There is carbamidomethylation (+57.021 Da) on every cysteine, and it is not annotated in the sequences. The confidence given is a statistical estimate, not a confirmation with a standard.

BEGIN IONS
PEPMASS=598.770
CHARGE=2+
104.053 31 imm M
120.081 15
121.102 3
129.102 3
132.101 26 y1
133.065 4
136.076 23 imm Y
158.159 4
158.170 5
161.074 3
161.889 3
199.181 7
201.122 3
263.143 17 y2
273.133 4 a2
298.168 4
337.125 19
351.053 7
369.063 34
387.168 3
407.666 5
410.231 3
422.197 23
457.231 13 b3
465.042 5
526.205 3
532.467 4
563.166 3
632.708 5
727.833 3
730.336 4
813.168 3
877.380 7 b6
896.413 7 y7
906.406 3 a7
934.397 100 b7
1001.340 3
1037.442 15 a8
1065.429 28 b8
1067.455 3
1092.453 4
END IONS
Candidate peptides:
1) NWRPYCGML - 95%
Modified residues: only the fixed ones
Calculated mass: 1195.5267 Da
Share of listed intensity explained: 59%
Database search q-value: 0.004
Source protein: Exosome complex exonuclease RRP44 (DIS3, Q9Y2L1)
Organism: Homo sapiens
Peptide ends: one end was not made by the enzyme
Order taken from the database: N1-W2, P4-C6

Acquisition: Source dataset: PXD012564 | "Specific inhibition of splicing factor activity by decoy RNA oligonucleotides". The specimen is from Homo sapiens. The sample: strain: HEK293; material: nuclear extract; extract: biotinylated RNA oligonucleotide pull-down. Peptides were generated by digestion with trypsin. Instrument = Q Exactive. Processing: isotope clusters collapsed and converted to charge 1; other peaks left as measured.